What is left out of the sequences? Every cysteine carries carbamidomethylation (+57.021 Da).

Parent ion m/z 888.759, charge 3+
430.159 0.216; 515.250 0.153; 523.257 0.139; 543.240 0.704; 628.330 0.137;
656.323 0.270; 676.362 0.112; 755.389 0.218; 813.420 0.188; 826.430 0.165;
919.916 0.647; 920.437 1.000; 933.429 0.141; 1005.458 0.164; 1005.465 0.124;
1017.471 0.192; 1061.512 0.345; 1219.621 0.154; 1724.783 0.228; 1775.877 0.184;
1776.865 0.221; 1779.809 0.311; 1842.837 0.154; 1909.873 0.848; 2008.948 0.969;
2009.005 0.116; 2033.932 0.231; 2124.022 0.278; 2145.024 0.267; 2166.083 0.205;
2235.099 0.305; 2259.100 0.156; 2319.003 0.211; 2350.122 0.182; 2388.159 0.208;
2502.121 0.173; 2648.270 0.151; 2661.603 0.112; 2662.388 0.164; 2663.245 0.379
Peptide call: AGDADIIVAGGMENMSLVPHYYNAR
Assignment confidence: 0.90
Chemical formula: C115H178N32O37S2
Calculated mass: 2663.2472 Da
Matched intensity: 59%
Bond coverage: 10 of 24
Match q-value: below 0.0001
Precursor neutral mass: 2663.255 Da
Stretches of unproven order: A1-A4, M12-M15, S16-V18, P19-Y21, Y22-R25
Interpreted peaks: b5 at 430.16 | y4 at 523.26 | b6 at 543.24 | a7 at 628.33 | b7 at 656.32 | b8 at 755.39 | b9 at 826.43 | y16^2 at 919.92 | y7 at 920.44 | y19^2 at 1061.51 | y10 at 1219.62 | y14 at 1724.78 | y17 at 1909.87 | y18 at 2008.95 | y20 at 2235.10 | y21 at 2350.12

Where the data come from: The sample analysed here came from Chryseobacterium nematophagum. Digestion of the proteins employed trypsin. MS used: timsTOF HT.